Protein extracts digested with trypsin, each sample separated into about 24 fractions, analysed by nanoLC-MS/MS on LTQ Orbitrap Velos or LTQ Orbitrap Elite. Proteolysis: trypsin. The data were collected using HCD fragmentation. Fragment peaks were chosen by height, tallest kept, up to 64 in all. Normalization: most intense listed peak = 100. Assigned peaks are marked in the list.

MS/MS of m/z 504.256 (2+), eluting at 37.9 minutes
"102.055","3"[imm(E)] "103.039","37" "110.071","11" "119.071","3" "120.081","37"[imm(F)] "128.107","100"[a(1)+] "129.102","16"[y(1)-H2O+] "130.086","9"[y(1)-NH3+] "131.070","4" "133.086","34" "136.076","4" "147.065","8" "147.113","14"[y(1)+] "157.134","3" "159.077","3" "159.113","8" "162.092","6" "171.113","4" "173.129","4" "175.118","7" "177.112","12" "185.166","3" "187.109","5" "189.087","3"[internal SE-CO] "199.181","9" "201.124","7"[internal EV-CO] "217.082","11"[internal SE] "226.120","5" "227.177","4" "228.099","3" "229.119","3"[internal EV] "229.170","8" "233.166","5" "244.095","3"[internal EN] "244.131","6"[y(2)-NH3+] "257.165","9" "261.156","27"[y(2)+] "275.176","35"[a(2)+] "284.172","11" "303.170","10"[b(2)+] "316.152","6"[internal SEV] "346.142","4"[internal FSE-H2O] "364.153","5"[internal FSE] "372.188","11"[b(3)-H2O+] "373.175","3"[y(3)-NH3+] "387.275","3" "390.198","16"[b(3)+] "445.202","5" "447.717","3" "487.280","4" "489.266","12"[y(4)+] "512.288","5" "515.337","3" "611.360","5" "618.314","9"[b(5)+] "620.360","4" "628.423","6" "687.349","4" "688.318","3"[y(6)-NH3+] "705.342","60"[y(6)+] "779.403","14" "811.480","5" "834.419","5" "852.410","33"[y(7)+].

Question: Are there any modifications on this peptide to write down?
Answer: Yes. Modification list: acetylation on the N-terminus.

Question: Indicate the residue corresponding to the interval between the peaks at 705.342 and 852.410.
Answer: The gap amounts to 147.068; the matching residue is phenylalanine (F) at residue mass 147.068.

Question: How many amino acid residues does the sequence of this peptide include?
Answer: It contains 8 residues.

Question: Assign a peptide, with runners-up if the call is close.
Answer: [Acetyl]-LFSEVENK 0.99